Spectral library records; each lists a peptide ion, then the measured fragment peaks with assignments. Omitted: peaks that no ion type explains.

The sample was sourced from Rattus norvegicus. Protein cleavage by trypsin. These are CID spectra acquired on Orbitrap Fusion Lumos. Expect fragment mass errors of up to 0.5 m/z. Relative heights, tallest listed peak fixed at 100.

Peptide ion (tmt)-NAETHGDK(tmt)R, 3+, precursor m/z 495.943
* 266.7=100.0 "y2(2+)"
* 477.9=89.3 "b7(2+)"
* 954.4=48.7 "b7"
* 490.1=32.2 "precursor-H2O(3+)"
* 471.7=30.6 "y6(2+)"
* 544.3=24.5 "b3"
* 656.1=13.6 "b8(2+)"
* 532.3=11.2 "y2"
* 955.5=10.9 "b7 iso1"
* 571.6=7.0 "y8(2+)"
* 175.1=4.7 "y1"
* 391.5=4.5 "b5(2+)"
Reliability: 98%

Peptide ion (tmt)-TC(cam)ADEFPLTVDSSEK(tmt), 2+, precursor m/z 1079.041
* 1204.7=100.0 "y9"
* 953.4=79.2 "b6"
* 679.4=76.6 "y4"
* 677.3=71.2 "b4"
* 1478.8=67.0 "b11"
* 1480.9=62.7 "y11"
* 806.3=50.4 "b5"
* 1351.8=38.7 "y10"
* 794.4=29.8 "y5"
* 925.4=25.5 "a6"
* 1070.1=23.4 "precursor-H2O(2+)"
* 994.5=18.6 "y7"
* 1163.6=15.3 "b8"
* 1462.8=14.0 "y11-H2O"
* 893.5=13.7 "y6"
* 1205.6=13.6 "y9 iso1"
* 1050.5=11.2 "b7"
* 1345.8=9.7 "b10-H2O"
* 1781.9=9.1 "b14"
* 954.4=9.0 "b6 iso1"
* 1595.9=8.8 "y12"
* 1363.7=8.5 "b10"
* 1264.7=8.2 "b9"
* 592.3=7.7 "y3"
* 562.2=7.3 "b3"
* 778.4=7.2 "a5"
* 1107.7=7.1 "y8"
* 1479.8=6.9 "b11 iso1"
* 376.3=6.9 "y1"
* 1827.0=6.7 "y14"
Reliability: 99%

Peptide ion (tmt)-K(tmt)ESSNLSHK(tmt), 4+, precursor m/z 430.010
* 502.9=100.0 "b5(2+)"
* 602.9=74.1 "b7(2+)"
* 559.2=54.3 "b6(2+) or a1"
* 257.2=43.0 "y2(2+)"
* 376.3=42.4 "y1"
* 513.3=33.5 "y2"
* 594.0=31.6 "b7-H2O(2+)"
* 566.1=22.5 "y8(2+)"
* 300.7=13.6 "y3(2+)"
* 402.3=9.9 "b3(2+)"
* 600.3=9.3 "y3"
* 582.3=7.0 "y3-H2O"
* 377.2=5.9 "y1 iso1"
* 445.7=4.7 "b4(2+)"
Reliability: 99%